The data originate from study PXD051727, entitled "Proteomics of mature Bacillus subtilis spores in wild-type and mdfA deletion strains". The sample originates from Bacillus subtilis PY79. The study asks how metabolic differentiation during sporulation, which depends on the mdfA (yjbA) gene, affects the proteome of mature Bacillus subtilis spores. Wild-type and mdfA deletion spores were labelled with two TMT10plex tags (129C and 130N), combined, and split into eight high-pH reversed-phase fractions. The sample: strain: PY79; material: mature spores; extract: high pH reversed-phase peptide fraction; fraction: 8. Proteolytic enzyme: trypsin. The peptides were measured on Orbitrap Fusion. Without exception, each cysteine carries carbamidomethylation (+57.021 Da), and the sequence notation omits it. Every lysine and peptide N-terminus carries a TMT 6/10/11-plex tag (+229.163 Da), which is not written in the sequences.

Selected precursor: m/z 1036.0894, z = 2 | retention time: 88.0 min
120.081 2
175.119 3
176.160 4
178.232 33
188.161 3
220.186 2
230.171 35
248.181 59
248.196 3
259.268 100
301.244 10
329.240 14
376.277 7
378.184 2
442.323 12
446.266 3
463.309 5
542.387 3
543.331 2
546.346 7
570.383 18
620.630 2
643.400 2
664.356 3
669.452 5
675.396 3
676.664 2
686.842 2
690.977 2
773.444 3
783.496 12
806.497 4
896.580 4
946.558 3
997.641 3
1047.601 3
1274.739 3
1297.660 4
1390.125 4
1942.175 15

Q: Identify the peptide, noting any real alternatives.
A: VLQVNLTGM(ox)FLM(ox)SK
Probability: 0.99

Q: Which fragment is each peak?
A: imm F 120.08 | whole tag 230.17 | a1+ 301.24 | b1+ 329.24 | y1+ 376.28 | b2+ 442.32 | y2+ 463.31 | a3+ 542.39 | y3-CH4SO+ 546.35 | b3+ 570.38 | b4+ 669.45 | b5+ 783.50 | y5-CH4SO+ 806.50 | b6+ 896.58

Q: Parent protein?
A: Dihydroanticapsin 7-dehydrogenase (bacC, P39640), residues 107 to 120.